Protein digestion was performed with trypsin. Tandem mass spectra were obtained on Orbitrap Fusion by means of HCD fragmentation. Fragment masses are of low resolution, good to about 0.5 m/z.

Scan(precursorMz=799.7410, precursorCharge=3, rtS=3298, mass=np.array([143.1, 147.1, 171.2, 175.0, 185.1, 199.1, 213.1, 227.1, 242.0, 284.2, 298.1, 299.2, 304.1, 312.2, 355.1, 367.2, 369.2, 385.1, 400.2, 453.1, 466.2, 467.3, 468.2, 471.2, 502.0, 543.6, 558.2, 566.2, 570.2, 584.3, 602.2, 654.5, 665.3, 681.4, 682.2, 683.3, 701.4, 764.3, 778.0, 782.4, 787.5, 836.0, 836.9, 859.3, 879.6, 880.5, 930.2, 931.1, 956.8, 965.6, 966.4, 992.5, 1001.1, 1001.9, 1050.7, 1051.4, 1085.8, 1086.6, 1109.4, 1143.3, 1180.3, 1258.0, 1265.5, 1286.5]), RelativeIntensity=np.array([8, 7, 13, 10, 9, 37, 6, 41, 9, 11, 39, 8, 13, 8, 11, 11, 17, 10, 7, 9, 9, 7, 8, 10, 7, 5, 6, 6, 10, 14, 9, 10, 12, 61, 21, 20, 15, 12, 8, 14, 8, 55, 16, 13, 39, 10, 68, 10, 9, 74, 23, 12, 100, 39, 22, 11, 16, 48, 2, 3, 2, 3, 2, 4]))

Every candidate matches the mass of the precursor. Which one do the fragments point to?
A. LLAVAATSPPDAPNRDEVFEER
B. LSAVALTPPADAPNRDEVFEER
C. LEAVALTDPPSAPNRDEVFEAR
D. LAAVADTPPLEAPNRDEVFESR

A - LLAVAATSPPDAPNRDEVFEER. b and y ions that find a matching peak: 14 for A, 3 for B, 2 for C and 6 for D.

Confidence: firm
Peak identities:
175.0 y1
304.1 y2
681.4 y11 2+
787.5 y13 2+
836.0 y14 2+
879.6 y15 2+
930.2 y16 2+
965.6 y17 2+
1001.1 y18 2+
1050.7 y19 2+
1085.8 y20 2+
227.1 b2
298.1 b3
468.2 b5
199.1 a2
369.2 a4